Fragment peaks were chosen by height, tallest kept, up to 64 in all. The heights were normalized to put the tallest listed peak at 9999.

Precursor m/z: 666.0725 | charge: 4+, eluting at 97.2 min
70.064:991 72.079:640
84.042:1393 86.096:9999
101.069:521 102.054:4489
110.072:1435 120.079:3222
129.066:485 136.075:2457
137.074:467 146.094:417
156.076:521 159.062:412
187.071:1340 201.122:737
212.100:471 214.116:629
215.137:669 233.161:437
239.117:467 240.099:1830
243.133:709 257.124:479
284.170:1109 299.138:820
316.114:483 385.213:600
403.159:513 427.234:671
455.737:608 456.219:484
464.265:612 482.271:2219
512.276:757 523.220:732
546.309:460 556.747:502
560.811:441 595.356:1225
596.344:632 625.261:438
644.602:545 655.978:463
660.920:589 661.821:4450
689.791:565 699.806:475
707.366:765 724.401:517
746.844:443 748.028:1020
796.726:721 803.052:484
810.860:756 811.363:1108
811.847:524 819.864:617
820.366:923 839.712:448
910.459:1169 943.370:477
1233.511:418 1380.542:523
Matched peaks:
ion	m/z
y_2	284.17
y_3	385.21
y_4	482.27
y_5	595.36
y_6	724.40
y_8	910.46
y_8^2	455.74
y_9^2	512.28
y_16^3	655.98
y_18^3	748.03
b_2	257.12
b_6	811.36
b_9^2	625.26
b_12^2	819.86
y_4-H2O	464.27
y_6-NH3	707.37
b_2-H2O	239.12
b_2-NH3	240.10
b_3-NH3	403.16
b_8-H2O^2	523.22
b_10-H2O^2	689.79
b_11-NH3^2	746.84
b_12-H2O^2	810.86
a_1	101.07
parent-NH3^4	661.82
int GE	187.07
int LE-CO	215.14
int LE	243.13
int GEE	316.11
immonium P	70.06
immonium L/I	86.10
immonium E	102.05
immonium H	110.07
immonium F	120.08
immonium Y	136.08
b_12^2 13C	820.37
Candidate: QQYYIDHDWFLELGEELPTHK (almost certain, 99%)
Modified residues: none; Calculated mass: 2660.2547 Da; Explained intensity: 76%; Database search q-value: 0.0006; Taxon: Haloferax mediterranei; Measured neutral mass: 2660.261 Da

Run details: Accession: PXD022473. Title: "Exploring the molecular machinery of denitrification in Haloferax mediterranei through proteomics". The sample was sourced from Haloferax mediterranei ATCC 33500. The sample: strain: R-4 (ATCC 33500); material: membrane fraction (detergent micelles); genotype: wild type; treatment: anaerobic with 50 mM nitrate (denitrifying); time: 6 days anaerobic incubation; medium: 20% salt water with 0.5% yeast extract; extract: Triton X-100 solubilised membrane proteins; method: reversed-phase peptide LC, positive ESI QTOF, Auto MS/MS. The digest was prepared with trypsin. The spectra were recorded with CID fragmentation.